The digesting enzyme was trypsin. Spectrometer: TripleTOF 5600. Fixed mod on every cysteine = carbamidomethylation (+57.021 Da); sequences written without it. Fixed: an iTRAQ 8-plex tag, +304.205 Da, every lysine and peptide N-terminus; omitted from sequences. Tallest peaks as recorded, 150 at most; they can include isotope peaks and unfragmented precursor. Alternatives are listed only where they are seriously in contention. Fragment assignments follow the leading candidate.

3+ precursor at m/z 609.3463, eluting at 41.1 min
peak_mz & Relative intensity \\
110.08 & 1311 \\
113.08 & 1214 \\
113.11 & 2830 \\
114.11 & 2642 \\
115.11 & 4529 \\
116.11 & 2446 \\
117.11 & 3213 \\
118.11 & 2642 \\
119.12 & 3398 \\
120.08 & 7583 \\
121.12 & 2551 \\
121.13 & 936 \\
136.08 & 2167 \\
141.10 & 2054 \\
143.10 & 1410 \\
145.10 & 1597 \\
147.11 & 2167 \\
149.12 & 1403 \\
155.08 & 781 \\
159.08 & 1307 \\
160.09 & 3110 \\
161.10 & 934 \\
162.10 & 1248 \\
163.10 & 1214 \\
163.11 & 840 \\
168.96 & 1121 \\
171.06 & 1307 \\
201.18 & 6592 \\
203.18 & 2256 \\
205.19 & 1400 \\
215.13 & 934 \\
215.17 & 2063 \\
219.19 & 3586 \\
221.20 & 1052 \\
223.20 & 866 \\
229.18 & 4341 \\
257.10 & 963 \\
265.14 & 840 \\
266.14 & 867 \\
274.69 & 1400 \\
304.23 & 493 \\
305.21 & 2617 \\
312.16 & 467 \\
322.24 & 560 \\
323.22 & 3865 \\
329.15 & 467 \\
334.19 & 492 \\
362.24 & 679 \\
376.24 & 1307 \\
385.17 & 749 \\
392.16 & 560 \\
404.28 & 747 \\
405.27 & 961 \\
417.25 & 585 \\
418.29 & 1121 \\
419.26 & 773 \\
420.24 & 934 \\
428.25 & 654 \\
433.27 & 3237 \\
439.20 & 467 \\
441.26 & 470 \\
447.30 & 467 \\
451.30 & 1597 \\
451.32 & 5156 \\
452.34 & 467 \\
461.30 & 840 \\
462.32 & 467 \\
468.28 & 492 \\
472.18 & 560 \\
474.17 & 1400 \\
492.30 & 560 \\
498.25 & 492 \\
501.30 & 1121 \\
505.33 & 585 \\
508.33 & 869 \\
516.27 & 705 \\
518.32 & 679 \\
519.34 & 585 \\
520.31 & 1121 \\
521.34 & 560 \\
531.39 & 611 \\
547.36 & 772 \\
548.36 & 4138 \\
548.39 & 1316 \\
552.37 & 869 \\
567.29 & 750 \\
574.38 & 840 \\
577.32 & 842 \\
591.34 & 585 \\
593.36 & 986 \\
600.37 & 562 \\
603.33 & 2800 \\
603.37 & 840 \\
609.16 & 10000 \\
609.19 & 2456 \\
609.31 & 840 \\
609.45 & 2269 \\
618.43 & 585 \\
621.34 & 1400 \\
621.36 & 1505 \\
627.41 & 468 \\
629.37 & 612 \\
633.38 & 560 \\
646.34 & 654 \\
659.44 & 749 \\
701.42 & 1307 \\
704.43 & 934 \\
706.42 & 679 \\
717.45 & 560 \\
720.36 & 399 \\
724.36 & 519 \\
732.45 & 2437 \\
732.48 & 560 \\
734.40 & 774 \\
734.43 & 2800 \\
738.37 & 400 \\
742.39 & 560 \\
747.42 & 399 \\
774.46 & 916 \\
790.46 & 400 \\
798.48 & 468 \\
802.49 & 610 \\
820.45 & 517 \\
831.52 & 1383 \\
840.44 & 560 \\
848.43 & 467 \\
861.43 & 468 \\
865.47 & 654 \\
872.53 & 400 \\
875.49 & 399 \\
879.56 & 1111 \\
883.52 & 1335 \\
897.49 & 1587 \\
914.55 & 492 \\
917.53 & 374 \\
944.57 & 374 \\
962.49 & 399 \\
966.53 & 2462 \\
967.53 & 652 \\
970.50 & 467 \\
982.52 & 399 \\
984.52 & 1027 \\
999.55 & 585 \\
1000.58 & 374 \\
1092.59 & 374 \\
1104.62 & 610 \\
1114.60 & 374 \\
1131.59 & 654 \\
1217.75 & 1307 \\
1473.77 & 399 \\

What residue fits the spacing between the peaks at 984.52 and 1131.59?
The difference is 147.07, which corresponds to phenylalanine (F), residue mass 147.07.

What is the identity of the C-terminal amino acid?
K = lysine.

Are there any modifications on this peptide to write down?
No.

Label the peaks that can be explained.
y1 +K 451.32, y2 +P 548.36, y2^2 274.69, y6 1092.59, b1 +Q 433.27, b2 +S 520.31, b3 +T 621.36, b4 +L 734.43, b5 +Y 897.49, b6 +S 984.52, b7 +F 1131.59, b6-18 966.53, a1 405.27, a3 593.36, prec-18^3 603.33, imm(Y) 136.08, cleaved tag 305.21, reporter ion 113.11, reporter ion 114.11, reporter ion 115.11, reporter ion 116.11, reporter ion 117.11, reporter ion 118.11, reporter ion 119.12, reporter ion 121.12, b6-18 iso1 967.53

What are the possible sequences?
QSTLYSFFPK
Chance of being right: 0.99

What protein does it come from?
DNA mismatch repair protein Msh6 (Msh6, P54276), residues 4 to 13.

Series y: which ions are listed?
y1, y2 and y6.

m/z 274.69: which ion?
Ion y2^2 is the peak at m/z 274.69: the last 2 residues (PK), charge 2+.